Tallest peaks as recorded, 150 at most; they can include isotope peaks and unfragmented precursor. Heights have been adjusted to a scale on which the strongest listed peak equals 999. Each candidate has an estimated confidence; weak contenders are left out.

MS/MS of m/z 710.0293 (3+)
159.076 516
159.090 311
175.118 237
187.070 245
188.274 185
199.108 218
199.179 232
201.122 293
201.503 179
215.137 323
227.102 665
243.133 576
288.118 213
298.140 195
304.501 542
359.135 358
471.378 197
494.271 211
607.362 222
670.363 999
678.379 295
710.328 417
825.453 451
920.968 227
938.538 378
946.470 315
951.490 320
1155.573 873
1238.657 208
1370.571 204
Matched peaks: y1 (175.118), y4 (494.271), y5 (607.362), y6 (678.379), y7 (825.453), y8 (938.538), y10 (1238.657), y16++ (920.968), b2 (159.076), b3 (288.118)
What it could be: {"TGEAETITSHYLFALGVYR": 0.90}
Elemental formula: C97H146N24O30; Theoretical neutral mass: 2127.0637 Da; Explained intensity: 28%; Precursor neutral mass: 2127.066 Da; Residues the ladder does not order: T1-G2, A4-S9, H10-Y11, G16-Y18

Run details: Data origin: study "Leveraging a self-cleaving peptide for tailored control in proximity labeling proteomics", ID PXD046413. Sample organism: Homo sapiens. Sample conditions: material: cells; extract: streptavidin pull-down of biotinylated proteins. Protease used: trypsin. Instrument used: Q Exactive HF. Multiply charged fragments may be listed at their singly charged m/z, since the data were charge-deconvoluted.